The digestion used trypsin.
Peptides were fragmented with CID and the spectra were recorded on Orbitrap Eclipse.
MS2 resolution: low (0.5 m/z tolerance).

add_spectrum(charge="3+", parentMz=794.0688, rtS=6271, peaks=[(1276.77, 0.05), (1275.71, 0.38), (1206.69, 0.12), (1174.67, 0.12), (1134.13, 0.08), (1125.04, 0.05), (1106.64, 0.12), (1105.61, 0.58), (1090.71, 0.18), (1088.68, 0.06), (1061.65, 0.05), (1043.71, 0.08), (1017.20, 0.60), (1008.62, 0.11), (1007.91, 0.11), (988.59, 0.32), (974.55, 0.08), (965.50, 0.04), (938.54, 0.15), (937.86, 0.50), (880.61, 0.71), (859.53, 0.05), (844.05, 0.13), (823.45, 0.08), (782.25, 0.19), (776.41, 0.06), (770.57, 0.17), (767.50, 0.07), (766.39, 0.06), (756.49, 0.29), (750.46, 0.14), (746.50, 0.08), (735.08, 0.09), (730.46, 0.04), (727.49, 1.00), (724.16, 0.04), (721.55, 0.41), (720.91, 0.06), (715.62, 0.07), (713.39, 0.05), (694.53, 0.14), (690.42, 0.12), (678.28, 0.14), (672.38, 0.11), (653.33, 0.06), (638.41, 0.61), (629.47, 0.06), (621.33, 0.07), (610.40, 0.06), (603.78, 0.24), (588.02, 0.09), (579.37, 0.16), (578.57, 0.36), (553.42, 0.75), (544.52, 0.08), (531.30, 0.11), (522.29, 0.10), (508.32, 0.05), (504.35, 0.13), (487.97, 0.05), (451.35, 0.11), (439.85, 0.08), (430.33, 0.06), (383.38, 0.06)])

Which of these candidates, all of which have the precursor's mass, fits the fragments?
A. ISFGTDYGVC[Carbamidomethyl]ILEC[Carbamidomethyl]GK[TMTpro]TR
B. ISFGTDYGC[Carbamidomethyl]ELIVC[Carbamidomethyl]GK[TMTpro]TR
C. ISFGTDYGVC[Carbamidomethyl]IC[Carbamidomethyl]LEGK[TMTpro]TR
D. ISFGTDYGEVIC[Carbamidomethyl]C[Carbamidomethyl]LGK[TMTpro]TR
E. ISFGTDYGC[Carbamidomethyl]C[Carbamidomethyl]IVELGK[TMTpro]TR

Choice E, ISFGTDYGC[Carbamidomethyl]C[Carbamidomethyl]IVELGK[TMTpro]TR.

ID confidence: 0.99
Fragment annotation: y4^2 = 383.38; y5^2 +L = 439.85; y6^2 +E = 504.35; y8^2 +IV = 610.40; y10^2 +C[Carbamidomethyl]C[Carbamidomethyl] = 770.57; y12^2 +YG = 880.61; y13^2 +D = 937.86; y14^2 +T = 988.59; y15^2 +G = 1017.20; y16^2 +F = 1090.71; y16^3 = 727.49; y17^2 +S = 1134.13; b6 = 621.33; y7-H2O = 1088.68; y17-H2O^2 = 1125.04; b7-H2O = 766.39; b8-H2O = 823.45; b12-H2O^2 or y15^3 = 678.28; y9^2 or y3-H2O = 690.42; y17^3 or a7 = 756.49